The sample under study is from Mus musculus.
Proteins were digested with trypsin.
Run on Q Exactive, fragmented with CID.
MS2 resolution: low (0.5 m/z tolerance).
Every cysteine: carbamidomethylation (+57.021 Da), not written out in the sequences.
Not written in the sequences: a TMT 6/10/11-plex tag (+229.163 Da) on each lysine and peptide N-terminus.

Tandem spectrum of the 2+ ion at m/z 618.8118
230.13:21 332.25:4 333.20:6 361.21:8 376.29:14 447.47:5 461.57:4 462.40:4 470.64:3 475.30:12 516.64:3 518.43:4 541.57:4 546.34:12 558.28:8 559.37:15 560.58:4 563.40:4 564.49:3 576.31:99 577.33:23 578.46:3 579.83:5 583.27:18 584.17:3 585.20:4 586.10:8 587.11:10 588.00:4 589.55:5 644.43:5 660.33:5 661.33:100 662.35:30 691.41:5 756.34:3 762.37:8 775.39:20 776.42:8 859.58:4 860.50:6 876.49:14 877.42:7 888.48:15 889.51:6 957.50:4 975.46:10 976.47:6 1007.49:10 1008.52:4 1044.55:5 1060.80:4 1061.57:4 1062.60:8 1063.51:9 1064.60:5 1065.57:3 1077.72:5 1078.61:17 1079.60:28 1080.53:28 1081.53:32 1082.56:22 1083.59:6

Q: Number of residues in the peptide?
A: It contains 9 residues.

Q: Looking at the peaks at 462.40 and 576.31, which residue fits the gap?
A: Taking the difference yields 113.91, in agreement with asparagine (N), residue mass 114.04.

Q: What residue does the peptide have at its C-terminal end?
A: Arginine, symbol R.

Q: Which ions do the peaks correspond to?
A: y(4) (462.40) | y(5) (576.31) | y(6) (691.41) | y(7) (762.37) | y(8) (876.49) | b(1) (361.21) | b(2) (475.30) | b(3) (546.34) | b(4) (661.33) | b(5) (775.39) | b(6) (888.48) | b(7) (975.46) | b(8) (1062.60) | y(3)-NH3 (332.25) | y(5)-H2O (558.28) | y(5)-NH3 (559.37) | b(7)-H2O (957.50) | b(8)-H2O (1044.55) | a(1) (333.20) | a(3) (518.43) | a(6) (860.50) | y(5) iso1 (577.33) | b(4) iso1 (662.35) | b(5) iso1 (776.42) | y(8) iso1 (877.42) | b(6) iso1 (889.51) | b(7) iso1 (976.47)

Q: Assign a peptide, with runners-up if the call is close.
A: MNADNLSSR
Confidence: 99%
Close rivals: none

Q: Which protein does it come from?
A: Nebulin (Neb, A0A571BF58), residues 297 to 305 (not unique: other genes encoding it, 1).

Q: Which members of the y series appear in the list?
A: y4, y5, y6, y7 and y8.

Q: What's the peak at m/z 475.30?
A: Assignment for m/z 475.30: b(2), i.e. the first 2 residues (MN), charge 1+.

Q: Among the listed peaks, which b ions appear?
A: b1, b2, b3, b4, b5, b6, b7 and b8.